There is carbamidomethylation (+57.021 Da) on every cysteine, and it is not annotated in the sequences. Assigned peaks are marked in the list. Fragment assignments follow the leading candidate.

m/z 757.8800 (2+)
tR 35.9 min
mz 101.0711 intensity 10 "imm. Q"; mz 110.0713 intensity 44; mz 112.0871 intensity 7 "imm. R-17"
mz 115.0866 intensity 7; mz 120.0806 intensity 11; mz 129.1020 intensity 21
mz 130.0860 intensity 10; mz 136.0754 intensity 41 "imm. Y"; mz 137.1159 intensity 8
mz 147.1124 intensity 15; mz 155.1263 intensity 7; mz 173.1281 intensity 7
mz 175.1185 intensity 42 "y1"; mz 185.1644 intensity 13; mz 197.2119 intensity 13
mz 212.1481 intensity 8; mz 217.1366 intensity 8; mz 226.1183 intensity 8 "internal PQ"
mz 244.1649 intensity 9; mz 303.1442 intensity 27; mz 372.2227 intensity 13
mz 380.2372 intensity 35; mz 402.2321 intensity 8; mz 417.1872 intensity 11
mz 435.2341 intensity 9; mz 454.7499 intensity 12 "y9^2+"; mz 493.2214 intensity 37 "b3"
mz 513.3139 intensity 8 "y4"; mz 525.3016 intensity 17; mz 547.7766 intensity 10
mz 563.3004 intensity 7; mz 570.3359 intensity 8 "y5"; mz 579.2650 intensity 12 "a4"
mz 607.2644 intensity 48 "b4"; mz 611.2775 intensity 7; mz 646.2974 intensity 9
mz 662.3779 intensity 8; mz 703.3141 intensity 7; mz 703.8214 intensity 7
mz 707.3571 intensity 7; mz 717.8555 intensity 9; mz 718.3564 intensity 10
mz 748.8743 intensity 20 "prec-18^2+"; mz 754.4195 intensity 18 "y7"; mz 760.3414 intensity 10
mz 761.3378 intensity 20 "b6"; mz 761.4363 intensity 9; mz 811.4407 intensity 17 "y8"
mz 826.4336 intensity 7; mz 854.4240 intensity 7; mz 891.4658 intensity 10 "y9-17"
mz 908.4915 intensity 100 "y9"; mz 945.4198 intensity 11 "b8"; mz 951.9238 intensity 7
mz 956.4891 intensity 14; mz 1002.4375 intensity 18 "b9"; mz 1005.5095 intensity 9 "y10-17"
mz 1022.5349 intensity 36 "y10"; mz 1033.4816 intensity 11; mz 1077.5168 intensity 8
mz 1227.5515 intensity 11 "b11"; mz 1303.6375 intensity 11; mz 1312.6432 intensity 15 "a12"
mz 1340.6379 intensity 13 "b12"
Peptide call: (+42.01)-MYRNPGPSGPQLR
Certainty: very high, 99%
Modified residues: acetylation on the N-terminus
Molecular formula: C65H103N21O19S
Monoisotopic mass: 1513.7460 Da
Error: -0.4 ppm
Matched intensity: 54%
Cleavages seen: 8 of 12
Protein match: Syntaxin-12 (STX12, Q86Y82)
Position in protein: 8-20
Organism: Homo sapiens
Precursor neutral mass: 1513.745 Da

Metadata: Taxonomy: Homo sapiens. Recorded for this sample: strain: HEK293; material: cells; extract: total proteome; method: SILAC labelling; fraction: 07. Fragmentation mode: HCD.